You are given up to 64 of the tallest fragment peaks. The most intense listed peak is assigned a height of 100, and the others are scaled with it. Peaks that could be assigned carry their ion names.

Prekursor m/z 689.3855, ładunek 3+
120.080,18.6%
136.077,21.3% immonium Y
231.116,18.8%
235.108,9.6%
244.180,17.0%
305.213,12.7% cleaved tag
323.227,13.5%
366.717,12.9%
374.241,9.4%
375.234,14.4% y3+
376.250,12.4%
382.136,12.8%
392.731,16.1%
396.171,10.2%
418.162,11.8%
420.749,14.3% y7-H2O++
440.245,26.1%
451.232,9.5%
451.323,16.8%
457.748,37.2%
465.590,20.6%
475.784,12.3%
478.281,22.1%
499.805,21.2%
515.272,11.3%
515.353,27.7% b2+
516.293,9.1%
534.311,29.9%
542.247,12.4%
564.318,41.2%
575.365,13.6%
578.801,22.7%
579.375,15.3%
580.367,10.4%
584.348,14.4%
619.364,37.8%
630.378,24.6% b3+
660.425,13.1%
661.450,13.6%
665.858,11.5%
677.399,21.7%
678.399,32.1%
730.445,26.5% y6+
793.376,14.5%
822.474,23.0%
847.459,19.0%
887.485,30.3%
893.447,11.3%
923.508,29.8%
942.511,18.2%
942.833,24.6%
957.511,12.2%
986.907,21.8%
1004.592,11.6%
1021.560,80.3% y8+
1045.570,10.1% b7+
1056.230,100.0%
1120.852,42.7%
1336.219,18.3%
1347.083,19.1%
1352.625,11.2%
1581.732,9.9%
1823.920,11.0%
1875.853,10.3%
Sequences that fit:
1. (tmtpro)-PLDSQSIYQLIEISR (uncertain, 50%)
Measured neutral mass: 2065.135 Da

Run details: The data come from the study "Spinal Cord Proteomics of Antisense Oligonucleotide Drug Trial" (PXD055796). This sample is of Homo sapiens origin. Recorded for this sample: run type: fraction series; material: spinal cord tissue; extract: high-pH reversed-phase peptide fraction; fraction: 06. The protease used was trypsin. Spectra from Orbitrap Astral, fragmentation method HCD.